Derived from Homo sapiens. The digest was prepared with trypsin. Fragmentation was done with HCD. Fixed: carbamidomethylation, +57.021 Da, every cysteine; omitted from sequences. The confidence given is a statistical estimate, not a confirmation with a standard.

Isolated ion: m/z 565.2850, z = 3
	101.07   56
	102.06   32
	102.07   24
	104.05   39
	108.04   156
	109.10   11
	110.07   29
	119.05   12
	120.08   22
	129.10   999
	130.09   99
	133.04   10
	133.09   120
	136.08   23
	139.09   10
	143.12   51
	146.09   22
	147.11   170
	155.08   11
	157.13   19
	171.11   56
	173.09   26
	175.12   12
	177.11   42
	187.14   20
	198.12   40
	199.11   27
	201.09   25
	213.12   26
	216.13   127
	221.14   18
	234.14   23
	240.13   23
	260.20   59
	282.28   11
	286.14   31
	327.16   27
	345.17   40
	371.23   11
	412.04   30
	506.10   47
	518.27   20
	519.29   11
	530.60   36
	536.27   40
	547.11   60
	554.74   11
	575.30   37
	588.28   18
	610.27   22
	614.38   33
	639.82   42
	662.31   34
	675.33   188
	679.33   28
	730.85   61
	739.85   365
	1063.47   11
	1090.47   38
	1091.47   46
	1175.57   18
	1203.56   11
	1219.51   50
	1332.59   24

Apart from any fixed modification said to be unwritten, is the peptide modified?
No, nothing to report.

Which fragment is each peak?
- 147.11: y1
- 260.20: y2
- 519.29: y4
- 679.33: y5
- 518.27: y8^2
- 575.30: y9^2
- 639.82: y10^2
- 675.33: y11^2
- 739.85: y12^2
- 536.27: y13^3
- 216.13: b2
- 345.17: b3
- 173.09: b3^2
- 588.28: b10^2
- 129.10: y1-18
- 130.09: y1-17
- 371.23: y3-17
- 730.85: y12-18^2
- 198.12: b2-18
- 199.11: b2-17
- 327.16: b3-18
- 101.07: Imm-Q
- 102.06: Imm-E
- 104.05: Imm-M
- 133.04: Imm-C(cam)

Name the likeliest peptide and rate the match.
SKEAENSRLCMQIK (0.99)